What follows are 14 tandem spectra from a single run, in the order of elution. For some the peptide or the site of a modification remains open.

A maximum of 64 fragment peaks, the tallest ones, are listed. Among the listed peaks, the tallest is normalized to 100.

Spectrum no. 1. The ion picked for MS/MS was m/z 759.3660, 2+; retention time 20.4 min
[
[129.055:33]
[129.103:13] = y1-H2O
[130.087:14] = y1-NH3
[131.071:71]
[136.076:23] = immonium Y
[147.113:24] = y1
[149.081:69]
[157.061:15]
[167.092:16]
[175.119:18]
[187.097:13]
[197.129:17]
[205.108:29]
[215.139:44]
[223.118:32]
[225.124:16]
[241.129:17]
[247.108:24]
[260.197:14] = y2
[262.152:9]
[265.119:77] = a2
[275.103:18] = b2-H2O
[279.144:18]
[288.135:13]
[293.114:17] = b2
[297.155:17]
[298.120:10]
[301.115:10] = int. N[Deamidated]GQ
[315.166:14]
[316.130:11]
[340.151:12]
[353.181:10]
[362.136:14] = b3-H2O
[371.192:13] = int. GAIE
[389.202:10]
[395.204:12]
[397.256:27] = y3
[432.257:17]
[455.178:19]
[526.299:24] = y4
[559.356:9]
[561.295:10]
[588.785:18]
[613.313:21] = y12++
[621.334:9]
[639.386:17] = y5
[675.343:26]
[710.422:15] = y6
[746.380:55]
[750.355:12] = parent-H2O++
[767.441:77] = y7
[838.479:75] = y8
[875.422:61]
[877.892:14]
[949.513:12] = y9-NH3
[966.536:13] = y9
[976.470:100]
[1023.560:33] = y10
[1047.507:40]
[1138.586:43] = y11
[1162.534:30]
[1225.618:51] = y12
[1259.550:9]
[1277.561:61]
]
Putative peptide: EYSN[Deamidated]GQAGAIEHLK [99%]
Modified residues: deamidation on N4
Precursor error: +1.1 ppm
Share of listed intensity explained: 39%
Cleavages seen: 12 of 13
Precursor neutral mass: 1516.717 Da
Order taken from the database: E1-Y2

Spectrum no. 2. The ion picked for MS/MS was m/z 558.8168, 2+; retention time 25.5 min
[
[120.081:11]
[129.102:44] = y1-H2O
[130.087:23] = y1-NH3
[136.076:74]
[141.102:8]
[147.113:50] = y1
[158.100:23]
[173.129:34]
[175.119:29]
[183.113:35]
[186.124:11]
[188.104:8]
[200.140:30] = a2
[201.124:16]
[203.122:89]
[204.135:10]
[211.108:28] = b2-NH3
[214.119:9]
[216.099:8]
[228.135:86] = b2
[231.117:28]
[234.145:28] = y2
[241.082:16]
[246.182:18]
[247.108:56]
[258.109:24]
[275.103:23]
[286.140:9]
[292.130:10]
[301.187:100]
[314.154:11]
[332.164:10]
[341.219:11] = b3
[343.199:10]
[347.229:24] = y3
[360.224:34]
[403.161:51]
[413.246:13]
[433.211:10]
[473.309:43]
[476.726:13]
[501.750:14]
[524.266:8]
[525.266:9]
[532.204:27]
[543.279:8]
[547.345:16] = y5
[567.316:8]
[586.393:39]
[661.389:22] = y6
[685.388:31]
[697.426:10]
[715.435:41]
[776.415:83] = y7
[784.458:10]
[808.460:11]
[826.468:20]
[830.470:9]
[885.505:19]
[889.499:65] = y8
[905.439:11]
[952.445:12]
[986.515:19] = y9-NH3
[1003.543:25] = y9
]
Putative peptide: LNLN[Deamidated]NTVLSK [95%]
Modified residues: deamidation on N4
Precursor error: +0.4 ppm
Share of listed intensity explained: 33%
Cleavages seen: 8 of 9
Precursor neutral mass: 1115.619 Da
Order taken from the database: T6-V7

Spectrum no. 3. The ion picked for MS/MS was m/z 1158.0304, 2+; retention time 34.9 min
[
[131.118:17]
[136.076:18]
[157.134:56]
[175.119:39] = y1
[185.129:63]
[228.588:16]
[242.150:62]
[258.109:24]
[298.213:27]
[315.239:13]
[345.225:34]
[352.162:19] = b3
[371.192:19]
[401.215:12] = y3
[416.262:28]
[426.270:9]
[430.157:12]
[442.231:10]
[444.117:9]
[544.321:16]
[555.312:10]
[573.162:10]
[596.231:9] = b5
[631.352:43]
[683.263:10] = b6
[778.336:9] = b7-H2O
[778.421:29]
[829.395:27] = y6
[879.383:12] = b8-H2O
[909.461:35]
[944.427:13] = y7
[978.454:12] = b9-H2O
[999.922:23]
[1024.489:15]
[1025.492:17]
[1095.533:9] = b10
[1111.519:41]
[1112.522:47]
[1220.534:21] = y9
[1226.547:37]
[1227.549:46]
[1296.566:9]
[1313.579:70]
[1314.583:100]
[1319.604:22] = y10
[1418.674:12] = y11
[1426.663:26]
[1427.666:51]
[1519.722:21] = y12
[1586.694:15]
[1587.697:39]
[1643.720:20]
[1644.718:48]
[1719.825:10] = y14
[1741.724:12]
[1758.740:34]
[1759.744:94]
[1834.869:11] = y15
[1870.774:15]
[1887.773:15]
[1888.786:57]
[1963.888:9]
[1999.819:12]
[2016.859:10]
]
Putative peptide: DVHEDSLTVVFEN[Deamidated]NWQPER [98%]
Modified residues: deamidation on N13
Precursor error: -1.7 ppm
Share of listed intensity explained: 16%
Cleavages seen: 12 of 18
Precursor neutral mass: 2314.046 Da
Order taken from the database: D1-H3, F11-E12, N14-Q16, P17-E18

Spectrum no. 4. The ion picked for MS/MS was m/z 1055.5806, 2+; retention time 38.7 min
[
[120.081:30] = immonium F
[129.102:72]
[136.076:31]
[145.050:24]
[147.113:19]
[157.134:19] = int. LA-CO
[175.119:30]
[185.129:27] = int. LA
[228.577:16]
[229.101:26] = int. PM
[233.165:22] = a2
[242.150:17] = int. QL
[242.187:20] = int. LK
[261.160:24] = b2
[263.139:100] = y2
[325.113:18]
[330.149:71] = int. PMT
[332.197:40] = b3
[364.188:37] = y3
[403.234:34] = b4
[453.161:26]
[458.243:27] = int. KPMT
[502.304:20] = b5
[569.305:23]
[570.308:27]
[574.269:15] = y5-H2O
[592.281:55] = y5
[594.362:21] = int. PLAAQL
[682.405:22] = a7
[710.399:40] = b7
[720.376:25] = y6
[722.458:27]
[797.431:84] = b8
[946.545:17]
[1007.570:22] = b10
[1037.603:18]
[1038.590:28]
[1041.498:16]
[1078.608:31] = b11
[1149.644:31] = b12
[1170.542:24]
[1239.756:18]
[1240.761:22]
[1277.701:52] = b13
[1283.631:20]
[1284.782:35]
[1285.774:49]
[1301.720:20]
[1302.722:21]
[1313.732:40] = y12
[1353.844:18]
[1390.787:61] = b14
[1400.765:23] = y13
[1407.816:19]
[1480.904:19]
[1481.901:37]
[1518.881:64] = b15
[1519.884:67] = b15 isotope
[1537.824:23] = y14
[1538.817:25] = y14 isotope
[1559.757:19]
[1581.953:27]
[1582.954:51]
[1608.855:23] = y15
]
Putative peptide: FLAAVAHSPLAAQLKPMTPF [99%]
Modified residues: none
Precursor error: +1.0 ppm
Share of listed intensity explained: 61%
Cleavages seen: 15 of 19
Precursor neutral mass: 2109.147 Da
Order taken from the database: F1-L2, P9-L10, P16-M17, P19-F20

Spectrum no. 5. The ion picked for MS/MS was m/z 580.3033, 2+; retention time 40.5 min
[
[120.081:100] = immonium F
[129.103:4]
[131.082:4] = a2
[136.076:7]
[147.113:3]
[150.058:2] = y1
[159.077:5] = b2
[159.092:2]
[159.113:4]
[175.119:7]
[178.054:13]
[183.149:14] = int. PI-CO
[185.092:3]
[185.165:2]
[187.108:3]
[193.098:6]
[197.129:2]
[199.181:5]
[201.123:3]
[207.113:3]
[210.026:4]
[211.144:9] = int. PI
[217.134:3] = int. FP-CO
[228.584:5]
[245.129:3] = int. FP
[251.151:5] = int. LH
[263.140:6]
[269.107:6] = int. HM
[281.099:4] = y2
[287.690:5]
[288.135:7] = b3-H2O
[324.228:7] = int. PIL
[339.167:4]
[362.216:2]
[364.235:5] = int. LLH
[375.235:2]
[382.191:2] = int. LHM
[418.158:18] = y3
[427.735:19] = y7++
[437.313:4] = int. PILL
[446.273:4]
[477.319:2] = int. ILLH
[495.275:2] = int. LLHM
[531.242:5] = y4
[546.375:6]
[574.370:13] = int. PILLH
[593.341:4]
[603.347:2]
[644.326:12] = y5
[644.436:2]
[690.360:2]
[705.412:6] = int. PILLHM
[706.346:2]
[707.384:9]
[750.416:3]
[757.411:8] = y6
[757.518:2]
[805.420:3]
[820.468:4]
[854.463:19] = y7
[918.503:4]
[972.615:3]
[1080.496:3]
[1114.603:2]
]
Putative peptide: ASFPILLHMM [99%]
Modified residues: none
Precursor error: -0.8 ppm
Share of listed intensity explained: 65%
Cleavages seen: 8 of 9
Precursor neutral mass: 1158.592 Da
Order taken from the database: A1-S2

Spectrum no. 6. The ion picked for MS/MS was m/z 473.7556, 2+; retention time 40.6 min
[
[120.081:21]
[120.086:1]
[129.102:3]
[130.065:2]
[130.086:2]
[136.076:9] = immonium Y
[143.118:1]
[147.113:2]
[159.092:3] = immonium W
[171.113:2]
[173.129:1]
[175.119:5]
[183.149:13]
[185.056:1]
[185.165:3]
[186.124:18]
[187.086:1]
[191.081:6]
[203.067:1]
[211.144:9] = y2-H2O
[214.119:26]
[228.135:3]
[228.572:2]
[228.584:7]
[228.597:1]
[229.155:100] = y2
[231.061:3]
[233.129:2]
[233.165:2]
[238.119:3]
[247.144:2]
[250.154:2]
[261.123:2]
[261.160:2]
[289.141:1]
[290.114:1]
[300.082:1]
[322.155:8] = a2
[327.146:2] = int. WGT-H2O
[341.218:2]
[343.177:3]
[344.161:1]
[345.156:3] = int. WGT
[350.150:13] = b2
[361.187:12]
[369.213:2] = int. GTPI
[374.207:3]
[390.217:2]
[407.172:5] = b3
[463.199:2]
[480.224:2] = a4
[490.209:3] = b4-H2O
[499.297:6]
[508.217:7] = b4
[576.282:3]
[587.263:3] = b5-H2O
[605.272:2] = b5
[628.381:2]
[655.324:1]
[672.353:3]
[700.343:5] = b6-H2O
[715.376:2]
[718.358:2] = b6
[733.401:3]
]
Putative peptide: YWGTPIPL [95%]
Modified residues: none
Precursor error: +0.7 ppm
Share of listed intensity explained: 48%
Cleavages seen: 5 of 7
Precursor neutral mass: 945.497 Da
Order taken from the database: Y1-W2, P7-L8

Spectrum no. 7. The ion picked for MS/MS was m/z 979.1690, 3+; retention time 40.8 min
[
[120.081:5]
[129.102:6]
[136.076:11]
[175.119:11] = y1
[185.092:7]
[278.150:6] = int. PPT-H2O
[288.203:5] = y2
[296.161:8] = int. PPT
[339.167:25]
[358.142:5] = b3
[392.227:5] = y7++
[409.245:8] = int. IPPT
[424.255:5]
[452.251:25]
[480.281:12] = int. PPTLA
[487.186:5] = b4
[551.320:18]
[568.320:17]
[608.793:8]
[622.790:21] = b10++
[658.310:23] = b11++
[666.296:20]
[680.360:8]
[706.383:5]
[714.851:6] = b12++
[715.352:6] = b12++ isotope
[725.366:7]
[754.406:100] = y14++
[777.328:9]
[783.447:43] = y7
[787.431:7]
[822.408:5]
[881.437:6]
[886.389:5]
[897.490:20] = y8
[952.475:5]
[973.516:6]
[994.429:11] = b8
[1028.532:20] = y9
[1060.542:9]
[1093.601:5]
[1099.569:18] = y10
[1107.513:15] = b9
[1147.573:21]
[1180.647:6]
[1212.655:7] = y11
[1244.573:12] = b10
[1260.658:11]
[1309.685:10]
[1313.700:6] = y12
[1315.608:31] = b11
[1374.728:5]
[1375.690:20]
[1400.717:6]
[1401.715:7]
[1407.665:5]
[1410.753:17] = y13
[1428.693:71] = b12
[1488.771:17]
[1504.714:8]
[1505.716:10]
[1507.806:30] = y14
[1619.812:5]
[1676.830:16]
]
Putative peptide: C[Pyro-carbamidomethyl]ITELEQHLHAIPPTLAMNPQAQALR [70%]
Precursor neutral mass: 2934.485 Da

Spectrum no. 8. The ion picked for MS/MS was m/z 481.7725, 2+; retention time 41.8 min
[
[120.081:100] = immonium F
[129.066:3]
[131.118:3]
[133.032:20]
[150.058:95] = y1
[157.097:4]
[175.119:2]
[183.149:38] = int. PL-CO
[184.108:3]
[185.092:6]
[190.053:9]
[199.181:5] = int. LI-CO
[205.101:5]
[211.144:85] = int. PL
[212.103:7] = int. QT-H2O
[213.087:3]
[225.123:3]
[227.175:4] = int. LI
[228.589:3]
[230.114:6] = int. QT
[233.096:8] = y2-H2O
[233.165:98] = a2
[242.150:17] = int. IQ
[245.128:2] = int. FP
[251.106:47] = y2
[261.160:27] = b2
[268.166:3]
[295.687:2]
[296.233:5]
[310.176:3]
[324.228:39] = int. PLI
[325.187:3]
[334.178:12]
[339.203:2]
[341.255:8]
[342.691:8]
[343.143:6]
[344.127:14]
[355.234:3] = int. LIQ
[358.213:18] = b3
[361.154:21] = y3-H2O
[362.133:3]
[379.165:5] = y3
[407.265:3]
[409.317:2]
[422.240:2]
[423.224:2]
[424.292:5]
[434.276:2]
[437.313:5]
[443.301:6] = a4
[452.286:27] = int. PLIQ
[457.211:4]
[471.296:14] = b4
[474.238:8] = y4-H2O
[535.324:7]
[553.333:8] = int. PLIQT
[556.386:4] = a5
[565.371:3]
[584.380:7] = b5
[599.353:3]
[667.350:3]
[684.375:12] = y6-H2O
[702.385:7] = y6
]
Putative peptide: LFPLIQTM [99%]
Modified residues: none
Precursor error: -0.2 ppm
Share of listed intensity explained: 80%
Cleavages seen: 6 of 7
Precursor neutral mass: 961.530 Da
Order taken from the database: L1-F2

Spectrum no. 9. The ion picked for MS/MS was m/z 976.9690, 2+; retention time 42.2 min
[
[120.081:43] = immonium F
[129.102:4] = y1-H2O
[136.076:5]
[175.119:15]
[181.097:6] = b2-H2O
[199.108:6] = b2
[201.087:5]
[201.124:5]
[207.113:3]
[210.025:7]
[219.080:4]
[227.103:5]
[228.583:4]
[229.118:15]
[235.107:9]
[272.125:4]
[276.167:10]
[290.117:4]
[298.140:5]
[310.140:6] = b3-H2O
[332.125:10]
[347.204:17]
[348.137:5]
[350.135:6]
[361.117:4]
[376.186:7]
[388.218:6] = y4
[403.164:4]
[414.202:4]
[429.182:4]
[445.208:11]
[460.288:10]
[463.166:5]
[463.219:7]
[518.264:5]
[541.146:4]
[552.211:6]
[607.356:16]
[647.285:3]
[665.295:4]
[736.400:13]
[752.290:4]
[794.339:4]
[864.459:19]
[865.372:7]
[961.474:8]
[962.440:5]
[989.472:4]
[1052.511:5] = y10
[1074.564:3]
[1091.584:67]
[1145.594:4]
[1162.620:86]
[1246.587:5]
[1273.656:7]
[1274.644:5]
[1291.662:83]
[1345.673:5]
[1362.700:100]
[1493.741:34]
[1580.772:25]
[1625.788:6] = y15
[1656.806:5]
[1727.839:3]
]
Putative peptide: PTEPTDFLMLFEGSPSGK [45%]
Precursor neutral mass: 1951.923 Da

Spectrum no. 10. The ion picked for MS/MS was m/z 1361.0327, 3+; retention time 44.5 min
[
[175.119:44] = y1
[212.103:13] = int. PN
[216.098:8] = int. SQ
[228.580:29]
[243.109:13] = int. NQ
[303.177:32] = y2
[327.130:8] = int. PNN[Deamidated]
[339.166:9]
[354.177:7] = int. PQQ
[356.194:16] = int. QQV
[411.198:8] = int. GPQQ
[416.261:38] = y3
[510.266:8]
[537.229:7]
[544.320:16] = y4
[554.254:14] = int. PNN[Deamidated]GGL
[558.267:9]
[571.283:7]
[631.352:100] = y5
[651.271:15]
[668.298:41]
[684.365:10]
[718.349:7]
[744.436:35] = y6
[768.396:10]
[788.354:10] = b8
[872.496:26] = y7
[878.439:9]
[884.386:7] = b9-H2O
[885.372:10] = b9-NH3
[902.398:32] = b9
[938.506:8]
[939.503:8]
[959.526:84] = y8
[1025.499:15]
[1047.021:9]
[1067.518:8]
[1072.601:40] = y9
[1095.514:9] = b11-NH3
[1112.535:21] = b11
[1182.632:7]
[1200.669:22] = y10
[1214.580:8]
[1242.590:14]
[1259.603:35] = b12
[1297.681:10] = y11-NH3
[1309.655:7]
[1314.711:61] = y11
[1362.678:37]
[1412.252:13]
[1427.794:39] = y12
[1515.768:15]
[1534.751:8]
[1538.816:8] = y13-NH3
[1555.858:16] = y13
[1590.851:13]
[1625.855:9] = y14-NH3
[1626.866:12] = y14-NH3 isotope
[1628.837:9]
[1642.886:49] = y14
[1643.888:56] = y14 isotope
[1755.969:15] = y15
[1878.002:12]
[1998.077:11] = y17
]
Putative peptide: YAPNN[Deamidated]GGLNPLFGPQQVAMLNQLSQLNQLSQISQLQR [80%] or YAPN[Deamidated]NGGLNPLFGPQQVAMLNQLSQLNQLSQISQLQR [15%]
The fragments leave the site open.
Precursor neutral mass: 4080.076 Da

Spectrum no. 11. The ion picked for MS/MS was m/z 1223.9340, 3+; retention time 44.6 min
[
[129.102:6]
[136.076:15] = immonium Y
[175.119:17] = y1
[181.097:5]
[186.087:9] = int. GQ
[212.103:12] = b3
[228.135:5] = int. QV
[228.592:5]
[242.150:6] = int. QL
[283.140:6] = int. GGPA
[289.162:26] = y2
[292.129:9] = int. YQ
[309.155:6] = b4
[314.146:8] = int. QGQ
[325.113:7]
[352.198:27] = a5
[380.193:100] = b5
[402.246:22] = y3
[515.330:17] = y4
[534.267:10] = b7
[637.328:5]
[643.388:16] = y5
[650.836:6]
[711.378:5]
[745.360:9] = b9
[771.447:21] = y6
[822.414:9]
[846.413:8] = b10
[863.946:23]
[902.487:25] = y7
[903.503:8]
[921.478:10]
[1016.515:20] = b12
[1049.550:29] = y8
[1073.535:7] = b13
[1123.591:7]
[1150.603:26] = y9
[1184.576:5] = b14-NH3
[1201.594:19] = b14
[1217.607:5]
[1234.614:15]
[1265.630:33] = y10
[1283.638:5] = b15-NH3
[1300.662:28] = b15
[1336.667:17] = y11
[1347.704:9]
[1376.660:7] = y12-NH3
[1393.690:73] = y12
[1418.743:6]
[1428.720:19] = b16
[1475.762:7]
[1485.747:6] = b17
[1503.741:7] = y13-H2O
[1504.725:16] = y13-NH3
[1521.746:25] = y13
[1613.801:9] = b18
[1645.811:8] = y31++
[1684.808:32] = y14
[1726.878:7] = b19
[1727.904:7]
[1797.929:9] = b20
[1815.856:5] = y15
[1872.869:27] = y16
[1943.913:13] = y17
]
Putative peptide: PGGPAPGPNTGLGQVQGQLAGMYQGADTFMQQLLNR [99%]
Modified residues: none
Precursor error: -0.7 ppm
Share of listed intensity explained: 85%
Cleavages seen: 30 of 35
Precursor neutral mass: 3668.780 Da
Order taken from the database: P1-G3, P6-G7, P8-N9, G11-L12

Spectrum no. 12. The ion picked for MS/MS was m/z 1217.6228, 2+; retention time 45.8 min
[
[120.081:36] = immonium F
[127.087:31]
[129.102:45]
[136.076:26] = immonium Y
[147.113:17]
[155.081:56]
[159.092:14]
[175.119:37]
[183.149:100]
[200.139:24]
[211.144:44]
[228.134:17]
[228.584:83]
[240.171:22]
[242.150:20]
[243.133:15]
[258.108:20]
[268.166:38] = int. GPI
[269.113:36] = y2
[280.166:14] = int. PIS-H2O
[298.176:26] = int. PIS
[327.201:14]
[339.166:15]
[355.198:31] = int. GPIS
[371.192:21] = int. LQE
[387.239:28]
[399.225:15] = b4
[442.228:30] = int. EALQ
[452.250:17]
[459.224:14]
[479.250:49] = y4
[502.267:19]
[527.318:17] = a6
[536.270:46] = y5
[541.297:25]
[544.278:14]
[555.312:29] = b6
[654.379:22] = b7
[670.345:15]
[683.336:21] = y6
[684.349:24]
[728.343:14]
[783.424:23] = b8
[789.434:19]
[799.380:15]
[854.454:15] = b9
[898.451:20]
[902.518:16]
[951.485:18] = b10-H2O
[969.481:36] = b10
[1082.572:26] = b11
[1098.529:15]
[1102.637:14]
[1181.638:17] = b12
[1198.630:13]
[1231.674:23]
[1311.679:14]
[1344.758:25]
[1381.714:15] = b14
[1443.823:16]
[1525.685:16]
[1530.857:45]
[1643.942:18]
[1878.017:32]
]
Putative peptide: GLIDGVVEADLVEALQEFGPISY [99%]
Modified residues: none
Precursor error: -0.2 ppm
Share of listed intensity explained: 37%
Cleavages seen: 13 of 22
Precursor neutral mass: 2433.231 Da
Order taken from the database: G1-D4, G5-V6, E13-A14, L15-E17, P20-I21, S22-Y23

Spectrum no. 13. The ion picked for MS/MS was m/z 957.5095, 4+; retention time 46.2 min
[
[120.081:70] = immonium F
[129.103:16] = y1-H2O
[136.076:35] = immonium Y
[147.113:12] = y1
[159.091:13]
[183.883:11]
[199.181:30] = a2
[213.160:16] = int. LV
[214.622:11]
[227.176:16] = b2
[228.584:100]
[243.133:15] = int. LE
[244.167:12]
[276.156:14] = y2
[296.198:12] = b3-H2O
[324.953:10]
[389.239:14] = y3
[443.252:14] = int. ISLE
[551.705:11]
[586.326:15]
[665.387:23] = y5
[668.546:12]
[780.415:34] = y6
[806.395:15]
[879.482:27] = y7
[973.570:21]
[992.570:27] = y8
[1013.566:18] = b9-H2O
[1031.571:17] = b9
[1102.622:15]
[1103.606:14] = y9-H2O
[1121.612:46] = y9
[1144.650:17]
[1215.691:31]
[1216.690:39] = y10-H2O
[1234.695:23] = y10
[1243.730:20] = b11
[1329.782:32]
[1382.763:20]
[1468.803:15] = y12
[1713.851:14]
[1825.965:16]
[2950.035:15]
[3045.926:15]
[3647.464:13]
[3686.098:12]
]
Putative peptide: LISLEQLSFLVLDEADTLLDESFLELVDYILEK at M+1 [90%]
Modified residues: none
Share of listed intensity explained: 57%
Cleavages seen: 13 of 32
Precursor neutral mass: 3826.009 Da (M+1 peak)
Order taken from the database: S3-F9, L10-V11, L12-E21, S22-F23, Y29-I30

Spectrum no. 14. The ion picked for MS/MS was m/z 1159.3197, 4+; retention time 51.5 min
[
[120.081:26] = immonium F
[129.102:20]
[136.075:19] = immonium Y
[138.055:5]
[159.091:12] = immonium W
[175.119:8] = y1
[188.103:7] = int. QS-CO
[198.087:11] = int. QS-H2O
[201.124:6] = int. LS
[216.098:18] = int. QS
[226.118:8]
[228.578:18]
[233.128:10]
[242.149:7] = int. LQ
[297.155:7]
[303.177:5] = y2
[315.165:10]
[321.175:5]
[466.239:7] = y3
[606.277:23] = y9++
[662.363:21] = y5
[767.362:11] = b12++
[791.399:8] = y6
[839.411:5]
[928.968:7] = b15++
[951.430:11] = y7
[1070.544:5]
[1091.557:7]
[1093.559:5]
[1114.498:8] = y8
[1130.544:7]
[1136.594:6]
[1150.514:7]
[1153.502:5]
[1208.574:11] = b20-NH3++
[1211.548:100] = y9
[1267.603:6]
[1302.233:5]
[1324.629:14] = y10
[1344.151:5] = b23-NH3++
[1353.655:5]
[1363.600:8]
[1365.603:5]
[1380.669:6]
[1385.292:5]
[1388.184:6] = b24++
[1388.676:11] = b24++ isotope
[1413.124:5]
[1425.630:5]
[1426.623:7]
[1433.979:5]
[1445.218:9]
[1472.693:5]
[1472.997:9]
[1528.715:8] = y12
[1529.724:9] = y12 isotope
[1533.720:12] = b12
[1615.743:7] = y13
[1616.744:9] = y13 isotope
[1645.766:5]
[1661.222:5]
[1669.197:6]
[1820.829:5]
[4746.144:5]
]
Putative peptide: WNELKDEDKDLFPLLEC[Carbamidomethyl]LSSVATALQSGFLPYC[Carbamidomethyl]EPVYQR at M+3 [90%]
Modified residues: carbamidomethylation on C17 and carbamidomethylation on C33
Share of listed intensity explained: 63%
Cleavages seen: 14 of 38
Precursor neutral mass: 4633.250 Da (M+3 peak)
Order taken from the database: W1-F12, P13-L15, E16-A24, L25-Q26, G28-F29, P35-V36

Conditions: Organism: Homo sapiens. The study characterises the protein content of stress granules in a neural human cell model carrying wild-type FUS or the ALS-linked FUS P525L mutant. Stress granules induced by arsenite were immunoprecipitated through GFP-tagged G3BP1, with beads-only controls, in triplicate. The sample: material: stress granule immunoprecipitate; genotype: FUS P525L; treatment: anti-GFP pull-down (GFP-G3BP1); stress: sodium arsenite 0.5 mM. The protein sample was treated with trypsin for digestion. How were the spectra acquired? On Orbitrap Exploris 480, using HCD.